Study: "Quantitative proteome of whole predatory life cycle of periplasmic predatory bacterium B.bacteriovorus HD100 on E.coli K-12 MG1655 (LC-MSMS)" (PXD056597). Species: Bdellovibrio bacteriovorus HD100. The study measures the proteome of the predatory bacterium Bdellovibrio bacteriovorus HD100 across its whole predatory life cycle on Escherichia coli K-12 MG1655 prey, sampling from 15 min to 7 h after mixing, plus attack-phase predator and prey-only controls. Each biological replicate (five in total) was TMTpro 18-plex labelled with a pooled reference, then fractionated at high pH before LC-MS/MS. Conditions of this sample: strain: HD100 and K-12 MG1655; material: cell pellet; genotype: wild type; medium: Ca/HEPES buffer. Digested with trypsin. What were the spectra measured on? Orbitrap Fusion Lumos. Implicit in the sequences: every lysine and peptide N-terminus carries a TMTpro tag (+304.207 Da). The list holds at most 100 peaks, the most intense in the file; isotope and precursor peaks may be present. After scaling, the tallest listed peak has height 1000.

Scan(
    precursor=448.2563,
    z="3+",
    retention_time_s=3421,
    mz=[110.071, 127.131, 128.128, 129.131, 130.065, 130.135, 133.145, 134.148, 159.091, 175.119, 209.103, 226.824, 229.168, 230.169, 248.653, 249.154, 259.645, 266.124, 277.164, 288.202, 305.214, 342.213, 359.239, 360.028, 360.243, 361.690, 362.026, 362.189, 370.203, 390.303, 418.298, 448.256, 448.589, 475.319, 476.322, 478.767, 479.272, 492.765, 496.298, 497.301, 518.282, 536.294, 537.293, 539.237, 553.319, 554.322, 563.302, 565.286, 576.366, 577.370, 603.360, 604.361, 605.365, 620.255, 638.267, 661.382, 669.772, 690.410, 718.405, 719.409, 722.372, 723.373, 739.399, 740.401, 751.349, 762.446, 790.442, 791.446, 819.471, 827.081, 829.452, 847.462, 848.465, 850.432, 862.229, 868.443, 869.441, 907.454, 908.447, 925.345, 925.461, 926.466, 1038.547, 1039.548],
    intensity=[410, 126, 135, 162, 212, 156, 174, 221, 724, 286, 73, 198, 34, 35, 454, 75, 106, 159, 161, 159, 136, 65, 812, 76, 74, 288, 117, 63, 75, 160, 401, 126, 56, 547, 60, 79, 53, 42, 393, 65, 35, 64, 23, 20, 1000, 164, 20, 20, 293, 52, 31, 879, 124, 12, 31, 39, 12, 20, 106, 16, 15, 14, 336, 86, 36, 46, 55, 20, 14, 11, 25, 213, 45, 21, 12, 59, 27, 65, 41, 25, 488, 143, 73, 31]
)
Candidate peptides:
* IGEWGHAIR (confidence 99%)
Precursor mass error: -0.5 ppm
Matched intensity: 88%
Source protein: Transglycosylase SLT domain-containing protein (Bd1220, Q6MNM6)
Protein positions: 78-86
Precursor neutral mass: 1341.747 Da
Ions assigned: 110.07 = H immonium, 127.13 = reporter, 128.13 = reporter, 129.13 = reporter, 130.14 = reporter, 133.15 = reporter, 134.15 = reporter, 159.09 = W immonium, 175.12 = y1, 209.10 = int. HA, 248.65 = y4++, 249.15 = y4++ M+1, 266.12 = int. GHA, 277.16 = y5++, 288.20 = y2, 305.21 = cleaved tag, 342.21 = y3-NH3, 359.24 = y3, 360.24 = y3 M+1, 361.69 = y6-NH3++, 362.19 = y6-NH3++ M+1, 370.20 = y6++, 390.30 = a1, 418.30 = b1, 448.26 = prec+++, 448.59 = prec+++ M+1, 475.32 = b2, 476.32 = b2 M+1, 492.77 = b6++, 496.30 = y4, 497.30 = y4 M+1, 536.29 = y5-NH3, 537.29 = y5-NH3 M+1, 553.32 = y5, 554.32 = y5 M+1, 576.37 = a3, 577.37 = a3 M+1, 604.36 = b3, 605.37 = b3 M+1, 722.37 = y6-NH3, 723.37 = y6-NH3 M+1, 739.40 = y6, 740.40 = y6 M+1, 762.45 = a4, 790.44 = b4, 791.45 = b4 M+1, 819.47 = a5, 829.45 = b5-H2O, 847.46 = b5, 848.47 = b5 M+1, 850.43 = y7-H2O, 868.44 = y7, 869.44 = y7 M+1, 907.45 = y8-H2O, 925.46 = y8, 926.47 = y8 M+1